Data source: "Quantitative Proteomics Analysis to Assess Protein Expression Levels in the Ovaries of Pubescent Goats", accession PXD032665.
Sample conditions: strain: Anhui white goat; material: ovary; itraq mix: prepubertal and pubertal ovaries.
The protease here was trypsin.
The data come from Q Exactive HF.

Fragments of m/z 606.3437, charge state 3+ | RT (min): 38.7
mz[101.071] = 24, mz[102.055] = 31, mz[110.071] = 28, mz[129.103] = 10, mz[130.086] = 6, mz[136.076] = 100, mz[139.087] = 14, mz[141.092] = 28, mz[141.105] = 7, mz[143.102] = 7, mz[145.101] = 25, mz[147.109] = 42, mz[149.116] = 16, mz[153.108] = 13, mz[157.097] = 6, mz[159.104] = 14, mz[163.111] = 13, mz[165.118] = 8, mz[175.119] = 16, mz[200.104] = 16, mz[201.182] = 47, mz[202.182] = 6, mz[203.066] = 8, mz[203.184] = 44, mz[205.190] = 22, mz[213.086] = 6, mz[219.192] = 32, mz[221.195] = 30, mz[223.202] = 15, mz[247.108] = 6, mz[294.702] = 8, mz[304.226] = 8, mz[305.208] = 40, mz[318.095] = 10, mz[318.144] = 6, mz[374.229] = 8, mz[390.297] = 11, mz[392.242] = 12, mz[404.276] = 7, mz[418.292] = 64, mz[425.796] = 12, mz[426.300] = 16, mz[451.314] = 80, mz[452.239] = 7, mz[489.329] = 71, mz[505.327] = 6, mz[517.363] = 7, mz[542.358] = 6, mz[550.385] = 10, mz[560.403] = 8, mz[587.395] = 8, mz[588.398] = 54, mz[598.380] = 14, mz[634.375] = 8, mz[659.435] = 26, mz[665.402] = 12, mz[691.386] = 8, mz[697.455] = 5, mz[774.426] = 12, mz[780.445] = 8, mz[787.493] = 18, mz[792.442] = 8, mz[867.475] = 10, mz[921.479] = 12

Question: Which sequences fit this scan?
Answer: [+304.2054]-IAVAQYSDDVK[+304.2054] 99%

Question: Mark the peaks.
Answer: {"imm. Q": 101.071, "imm. Y": 136.076, "a1": 390.297, "b1": 418.292, "y1": 451.314, "b2": 489.329, "y2": 550.385, "a3": 560.403, "b3": 588.398, "b4": 659.435, "y3": 665.402, "y4": 780.445, "b5": 787.493, "y5": 867.475}

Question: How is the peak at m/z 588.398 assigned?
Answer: At m/z 588.398 the ion is b3, which denotes the first 3 residues (IAV), charge 1+.

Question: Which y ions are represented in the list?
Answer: y1, y2, y3, y4 and y5.

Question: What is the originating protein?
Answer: Collagen alpha-3(VI) chain (A0A8C2RV80), residues 874 to 884 (shared; other genes: 9).

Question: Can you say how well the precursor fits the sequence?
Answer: theoretical_mz=606.3470; error=-5.5 ppm.